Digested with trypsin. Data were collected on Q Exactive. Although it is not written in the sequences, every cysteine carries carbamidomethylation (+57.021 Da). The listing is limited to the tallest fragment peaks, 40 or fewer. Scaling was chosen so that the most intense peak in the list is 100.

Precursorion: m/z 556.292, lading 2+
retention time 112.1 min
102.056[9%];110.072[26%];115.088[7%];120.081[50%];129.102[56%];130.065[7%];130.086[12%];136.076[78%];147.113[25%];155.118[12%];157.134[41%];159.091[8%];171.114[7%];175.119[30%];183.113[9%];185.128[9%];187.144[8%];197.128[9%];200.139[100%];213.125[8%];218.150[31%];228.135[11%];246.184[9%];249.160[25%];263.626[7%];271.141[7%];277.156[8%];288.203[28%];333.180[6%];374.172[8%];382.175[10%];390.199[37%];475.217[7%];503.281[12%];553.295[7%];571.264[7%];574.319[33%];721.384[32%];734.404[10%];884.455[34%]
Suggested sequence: NLYFAIGDAK, 99%
Formula: C52H78N12O15; Calculated monoisotopic mass: 1110.5710 Da; Matched intensity: 75%; Backbone bonds with an ion: 8 of 9; Precursor neutral mass: 1110.569 Da
What each peak is: y1 147.113, y2 218.150, y3 333.180, y4 390.199, y5 503.281, y6 574.319, y7 721.384, y8 884.455, b2 228.135, y1-H2O 129.102, y1-NH3 130.086, b3-NH3 374.172, a2 200.139, AI-CO internal 157.134, IG internal 171.114, AI internal 185.128, LY-CO internal 249.160, LY internal 277.156, YFA internal 382.175, Imm-F 120.081, Imm-Y 136.076